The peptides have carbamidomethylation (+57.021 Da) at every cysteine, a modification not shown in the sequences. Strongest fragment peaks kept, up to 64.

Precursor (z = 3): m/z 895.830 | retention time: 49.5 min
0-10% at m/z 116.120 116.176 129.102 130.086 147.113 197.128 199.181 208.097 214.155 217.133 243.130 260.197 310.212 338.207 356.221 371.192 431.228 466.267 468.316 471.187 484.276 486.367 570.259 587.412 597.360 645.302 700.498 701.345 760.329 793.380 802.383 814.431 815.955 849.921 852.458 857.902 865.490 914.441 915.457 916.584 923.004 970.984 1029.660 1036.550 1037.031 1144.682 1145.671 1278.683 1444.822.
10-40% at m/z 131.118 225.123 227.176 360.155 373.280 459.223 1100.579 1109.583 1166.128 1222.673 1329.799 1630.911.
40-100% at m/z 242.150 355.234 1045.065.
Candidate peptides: {"LQLLEPFDVWDGKDLTDLTILIK": 0.99}
Share of listed intensity explained: 76%; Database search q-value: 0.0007; Observed mass: 2684.468 Da; Order not shown by the fragments: L1-Q2, P6-F7, G12-K13, L15-D17
Marked peaks: 147.113 -> y(1) +K; 260.197 -> y(2) +I; 373.280 -> y(3) +L; 486.367 -> y(4) +I; 587.412 -> y(5) +T; 700.498 -> y(6) +L; 1029.660 -> y(9) +LTD; 1144.682 -> y(10) +D; 1329.799 -> y(12) +GK; 1444.822 -> y(13) +D; 1630.911 -> y(14) +W; 815.955 -> y(14)^2+; 865.490 -> y(15)^2+ +V; 923.004 -> y(16)^2+ +D; 1045.065 -> y(18)^2+ +PF; 1109.583 -> y(19)^2+ +E; 1166.128 -> y(20)^2+ +L; 1222.673 -> y(21)^2+ +L; 242.150 -> b(2) +LQ; 355.234 -> b(3) +L; 468.316 -> b(4) +L; 597.360 -> b(5) +E; 129.102 -> y(1)-H2O; 130.086 -> y(1)-NH3; 1036.550 -> y(18)-NH3^2+; 225.123 -> b(2)-NH3; 338.207 -> b(3)-NH3; 214.155 -> a(2); 199.181 -> internal-LL-CO; 227.176 -> internal-LL; 356.221 -> internal-LLE; 360.155 -> internal-PFD; 459.223 -> internal-PFDV; 484.276 -> internal-QLLE; 645.302 -> internal-PFDVW; 760.329 -> internal-PFDVWD

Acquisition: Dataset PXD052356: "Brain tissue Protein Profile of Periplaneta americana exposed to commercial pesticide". This one is from Periplaneta americana. The sample: material: brain tissue; treatment: commercial pesticide (Laxman Rekha). Digestion: trypsin. Fragmentation: HCD; instrument: Q Exactive.